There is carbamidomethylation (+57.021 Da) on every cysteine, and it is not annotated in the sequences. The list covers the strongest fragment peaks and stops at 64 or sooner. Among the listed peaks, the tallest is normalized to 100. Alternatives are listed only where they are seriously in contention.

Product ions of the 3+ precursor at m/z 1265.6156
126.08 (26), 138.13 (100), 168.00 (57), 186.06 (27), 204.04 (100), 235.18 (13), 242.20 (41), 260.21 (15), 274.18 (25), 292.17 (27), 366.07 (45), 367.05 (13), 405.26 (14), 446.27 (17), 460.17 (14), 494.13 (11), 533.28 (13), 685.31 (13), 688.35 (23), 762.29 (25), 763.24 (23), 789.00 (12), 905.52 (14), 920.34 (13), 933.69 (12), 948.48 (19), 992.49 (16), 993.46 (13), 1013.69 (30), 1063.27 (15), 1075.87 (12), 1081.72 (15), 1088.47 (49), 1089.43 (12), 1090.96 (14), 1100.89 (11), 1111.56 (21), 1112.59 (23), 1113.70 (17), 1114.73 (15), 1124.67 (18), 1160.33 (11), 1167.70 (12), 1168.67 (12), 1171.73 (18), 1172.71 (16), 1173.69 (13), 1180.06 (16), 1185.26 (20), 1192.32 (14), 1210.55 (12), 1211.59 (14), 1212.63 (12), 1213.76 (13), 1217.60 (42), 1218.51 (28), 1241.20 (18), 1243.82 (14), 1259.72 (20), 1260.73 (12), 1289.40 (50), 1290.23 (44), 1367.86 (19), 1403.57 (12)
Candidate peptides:
1) AAVYQPQPHPQPPPYGHCVTDSGVVYSVGMQWLK at M+1 (0.85)
2) another sequence or form (0.15)
Modifications: only the fixed ones
Elemental formula: C173H253N45O48S2
Share of listed intensity explained: 28%
From protein: Fibronectin (FN1, P02751)
Residues: 291-324
Species: Homo sapiens
Matched peaks: y2 at 260.21; y3 at 446.27; y6 at 762.29; y8 at 948.48; y9 at 1111.56; y10 at 1210.55; y21 2+ at 1192.32; y23 2+ at 1289.40; b4 at 405.26; b5 at 533.28; b9 at 992.49; b11 at 1217.60; b17 2+ at 933.69; b18 2+ at 1013.69; b19 2+ at 1063.27; y5-NH3 at 688.35; b3 or y2-H2O at 242.20; b11 13C at 1218.51

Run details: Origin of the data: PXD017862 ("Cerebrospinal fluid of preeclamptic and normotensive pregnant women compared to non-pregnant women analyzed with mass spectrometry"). Species sampled: Homo sapiens. Conditions of this sample: material: cerebrospinal fluid; clinical group: non-pregnant. The digesting enzyme was trypsin. Run on Orbitrap Fusion Lumos, fragmented with HCD. Fragments were measured at unit resolution, so match them within 0.5 m/z.